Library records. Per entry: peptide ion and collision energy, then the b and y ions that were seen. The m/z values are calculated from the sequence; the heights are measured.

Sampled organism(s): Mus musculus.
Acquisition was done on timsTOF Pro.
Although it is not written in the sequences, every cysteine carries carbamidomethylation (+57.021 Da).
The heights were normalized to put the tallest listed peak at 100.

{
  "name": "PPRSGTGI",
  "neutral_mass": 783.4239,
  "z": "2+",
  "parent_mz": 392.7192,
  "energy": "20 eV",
  "peakList": [[434.225, 5, "y5+"], [495.267, 23, "b5+"], [590.326, 11, "y6+"], [596.315, 56, "b6+"], [653.337, 35, "b7+"], [687.378, 100, "y7+"]]
}

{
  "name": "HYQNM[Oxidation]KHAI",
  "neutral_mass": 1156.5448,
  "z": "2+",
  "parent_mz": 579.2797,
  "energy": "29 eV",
  "peakList": [[301.130, 27, "b2+"], [340.198, 86, "y3+"], [429.188, 56, "b3+"], [690.266, 100, "b5+"], [729.371, 44, "y6+"], [818.361, 51, "b6+"], [857.430, 10, "y7+"], [1020.493, 80, "y8+"]]
}

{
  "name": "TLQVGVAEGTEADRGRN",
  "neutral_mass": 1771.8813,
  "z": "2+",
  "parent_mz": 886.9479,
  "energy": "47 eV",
  "peakList": [[442.266, 96, "b4+"], [499.287, 58, "b5+"], [502.284, 46, "y4+"], [598.356, 37, "b6+"], [669.393, 58, "b7+"], [688.349, 89, "y6+"], [798.436, 100, "b8+"], [817.391, 15, "y7+"], [918.439, 57, "y8+"], [956.505, 65, "b10+"], [975.460, 14, "y9+"]]
}